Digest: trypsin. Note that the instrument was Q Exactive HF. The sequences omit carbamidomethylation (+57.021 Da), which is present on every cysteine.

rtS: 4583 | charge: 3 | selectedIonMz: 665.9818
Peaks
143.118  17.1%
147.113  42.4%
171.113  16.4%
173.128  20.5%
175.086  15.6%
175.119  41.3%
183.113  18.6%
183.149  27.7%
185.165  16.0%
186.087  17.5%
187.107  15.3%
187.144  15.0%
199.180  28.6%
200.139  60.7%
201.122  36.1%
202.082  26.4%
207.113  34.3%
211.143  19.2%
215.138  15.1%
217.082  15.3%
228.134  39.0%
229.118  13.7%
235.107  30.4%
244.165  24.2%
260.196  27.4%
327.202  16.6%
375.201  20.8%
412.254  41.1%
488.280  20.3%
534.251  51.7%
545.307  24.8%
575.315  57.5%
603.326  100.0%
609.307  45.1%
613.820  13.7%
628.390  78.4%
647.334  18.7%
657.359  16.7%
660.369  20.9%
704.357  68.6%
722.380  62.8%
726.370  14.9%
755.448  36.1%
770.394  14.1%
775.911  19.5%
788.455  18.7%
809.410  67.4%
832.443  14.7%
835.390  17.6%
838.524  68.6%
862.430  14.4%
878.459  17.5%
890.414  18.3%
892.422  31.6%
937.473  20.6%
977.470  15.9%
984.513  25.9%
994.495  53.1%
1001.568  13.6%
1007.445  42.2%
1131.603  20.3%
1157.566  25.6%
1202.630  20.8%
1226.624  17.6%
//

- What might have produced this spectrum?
    NIVACGAGFVDGMGLGDNTK	high

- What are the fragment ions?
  [(704.357, "y7"), (200.139, "a2"), (534.251, "y5"), (147.113, "y1"), (1007.445, "y10"), (228.134, "b2"), (892.422, "y9"), (647.334, "y6"), (890.414, "b9"), (835.390, "y8"), (186.087, "int. GAG"), (327.202, "b3")]
Likely co-fragmented peptide: KLVMGVPLYGQSFSLAER, charge 3, m/z 665.70; its peaks: y1 175.119, y3 375.201, y4 488.280, y5 575.315, y6 722.380, y7 809.410, b8 838.524, y8 937.473, y9 994.495